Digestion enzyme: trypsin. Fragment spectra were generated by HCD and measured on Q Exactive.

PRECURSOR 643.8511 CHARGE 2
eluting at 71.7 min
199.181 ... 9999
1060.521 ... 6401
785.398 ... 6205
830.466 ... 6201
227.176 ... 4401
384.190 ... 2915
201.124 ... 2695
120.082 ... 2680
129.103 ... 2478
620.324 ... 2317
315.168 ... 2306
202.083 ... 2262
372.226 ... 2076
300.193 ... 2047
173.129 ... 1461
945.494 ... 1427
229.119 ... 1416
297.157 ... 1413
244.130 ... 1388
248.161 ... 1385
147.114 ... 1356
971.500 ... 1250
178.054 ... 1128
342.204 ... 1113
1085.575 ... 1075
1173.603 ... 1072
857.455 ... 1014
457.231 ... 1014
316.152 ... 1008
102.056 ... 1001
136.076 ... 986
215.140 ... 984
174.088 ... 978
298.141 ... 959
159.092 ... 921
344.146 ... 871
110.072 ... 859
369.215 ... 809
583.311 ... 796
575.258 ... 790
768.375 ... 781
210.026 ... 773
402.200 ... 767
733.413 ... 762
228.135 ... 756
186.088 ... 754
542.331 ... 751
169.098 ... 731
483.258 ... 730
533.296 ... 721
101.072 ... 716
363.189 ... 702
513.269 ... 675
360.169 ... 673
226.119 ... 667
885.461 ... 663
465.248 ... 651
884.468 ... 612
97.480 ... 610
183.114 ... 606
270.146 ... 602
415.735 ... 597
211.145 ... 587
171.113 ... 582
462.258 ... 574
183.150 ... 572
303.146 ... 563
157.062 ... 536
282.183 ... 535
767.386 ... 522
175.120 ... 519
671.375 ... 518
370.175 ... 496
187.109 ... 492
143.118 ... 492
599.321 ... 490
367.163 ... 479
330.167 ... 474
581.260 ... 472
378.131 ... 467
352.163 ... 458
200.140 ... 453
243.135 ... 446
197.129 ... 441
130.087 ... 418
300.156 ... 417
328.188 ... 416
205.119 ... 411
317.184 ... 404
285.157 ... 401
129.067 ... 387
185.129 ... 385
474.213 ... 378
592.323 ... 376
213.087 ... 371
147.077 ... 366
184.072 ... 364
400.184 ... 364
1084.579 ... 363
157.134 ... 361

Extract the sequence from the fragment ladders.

The neutral mass calculated from the precursor m/z 643.8511 and charge 2+ is 1285.688 Da.

In the y series, reading runs from the C-terminus and begins at water plus a proton (19.018):
y1 147.114: +128.096 = K
y2 248.161: +101.047 = T
y3 363.189: +115.028 = D
y4 462.258: +99.069 = V
y5 533.296: +71.038 = A
y6 620.324: +87.028 = S
y7 733.413: +113.089 = L/I
y8 830.466: +97.053 = P
y9 945.494: +115.028 = D
y10 1060.521: +115.027 = D
y11 1173.603: +113.082 = L/I
How far from the last y ion to MH+? 113.09 = L/I

b-ion series, N-terminus onward, starting at 1.007 (a proton):
b2 227.176: +226.169 = tentatively L/I + L/I
b3 342.204: +115.028 = D
b4 457.231: +115.027 = D

The spectrum matches LLDDPLSAVDTK, whose calculated mass is 1285.677 Da. The steps do not tell L from I, so the letters chosen there are not shown by the ladders.

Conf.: firm
Peak annotations: 147.11 y1; 248.16 y2; 363.19 y3; 462.26 y4; 533.30 y5; 620.32 y6; 733.41 y7; 830.47 y8; 415.74 y8^2; 945.49 y9; 1060.52 y10; 1173.60 y11; 227.18 b2; 342.20 b3; 457.23 b4; 129.10 y1-18; 130.09 y1-17; 199.18 a2; 298.14 internal VDT-18; 316.15 internal VDT; 344.15 internal LDD; 369.22 internal PLSA; 583.31 internal PLSAVD